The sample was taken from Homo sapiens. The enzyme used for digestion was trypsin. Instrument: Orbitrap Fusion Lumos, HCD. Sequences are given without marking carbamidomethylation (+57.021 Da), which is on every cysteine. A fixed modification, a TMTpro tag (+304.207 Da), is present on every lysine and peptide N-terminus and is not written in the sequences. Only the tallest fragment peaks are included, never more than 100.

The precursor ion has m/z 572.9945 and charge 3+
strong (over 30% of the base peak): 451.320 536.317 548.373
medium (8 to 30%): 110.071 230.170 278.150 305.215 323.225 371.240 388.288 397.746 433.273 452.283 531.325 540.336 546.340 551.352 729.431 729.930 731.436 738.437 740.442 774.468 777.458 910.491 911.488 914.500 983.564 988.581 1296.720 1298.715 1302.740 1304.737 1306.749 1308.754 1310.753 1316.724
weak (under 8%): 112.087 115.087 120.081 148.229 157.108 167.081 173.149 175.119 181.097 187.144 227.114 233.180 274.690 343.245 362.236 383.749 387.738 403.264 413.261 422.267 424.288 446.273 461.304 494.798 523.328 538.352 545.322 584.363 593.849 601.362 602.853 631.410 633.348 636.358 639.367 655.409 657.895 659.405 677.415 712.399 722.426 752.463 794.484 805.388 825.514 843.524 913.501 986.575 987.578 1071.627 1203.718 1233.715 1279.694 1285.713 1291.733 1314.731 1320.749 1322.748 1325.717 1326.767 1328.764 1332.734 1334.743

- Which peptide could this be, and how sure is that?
  FVSRPPT(ph)PK
Probability correct: 99%

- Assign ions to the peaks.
  112.087 (immonium R-NH3), 120.081 (immonium F), 274.690 (y2^2), 305.215 (whole tag), 397.746 (b4^2), 413.261 (y5-H3PO4^2), 424.288 (a1), 446.273 (b5^2), 451.320 (y1), 452.283 (b1), 494.798 (b6^2), 536.317 (b7-H3PO4^2), 540.336 (precursor-H3PO4^3), 548.373 (y2), 551.352 (b2), 584.363 (y8-H3PO4^2), 631.410 (y3-H3PO4), 633.348 (y8^2), 777.458 (b4-NH3), 794.484 (b4), 825.514 (y5-H3PO4), 1071.627 (b7-H3PO4)

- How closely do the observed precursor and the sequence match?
  Theoretical m/z = 572.9946, thus error = -0.2 ppm.

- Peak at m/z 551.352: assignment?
  m/z 551.352 is identified as b2, representing the first 2 residues (FV), charge 1+.